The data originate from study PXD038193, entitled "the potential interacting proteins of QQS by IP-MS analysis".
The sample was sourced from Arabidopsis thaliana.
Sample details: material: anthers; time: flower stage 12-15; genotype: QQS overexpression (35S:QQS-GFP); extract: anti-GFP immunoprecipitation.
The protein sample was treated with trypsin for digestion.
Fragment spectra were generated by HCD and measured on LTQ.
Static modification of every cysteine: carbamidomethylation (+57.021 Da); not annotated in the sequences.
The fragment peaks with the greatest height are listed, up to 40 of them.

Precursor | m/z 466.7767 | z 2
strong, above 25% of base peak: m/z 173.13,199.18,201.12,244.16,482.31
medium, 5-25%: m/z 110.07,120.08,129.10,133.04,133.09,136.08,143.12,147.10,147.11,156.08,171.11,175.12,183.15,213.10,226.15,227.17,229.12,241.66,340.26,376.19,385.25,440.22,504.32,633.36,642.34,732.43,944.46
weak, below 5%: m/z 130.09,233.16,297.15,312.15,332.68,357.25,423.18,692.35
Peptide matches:
1. SLVEFLPK [0.99]
Mods: none
Calculated mass: 931.5379 Da
Intensity explained: 53%
Bond coverage: 6 of 7
Order not shown by the fragments: S1-L2
Labelled peaks: y1 = 147.11, y2 = 244.16, y3 = 357.25, y4 = 504.32, y5 = 633.36, y6 = 732.43, b2 = 201.12, y1-18 = 129.10, y1-17 = 130.09, y2-18 = 226.15, a2 = 173.13, int. VE = 229.12, int. VEF = 376.19, immonium F = 120.08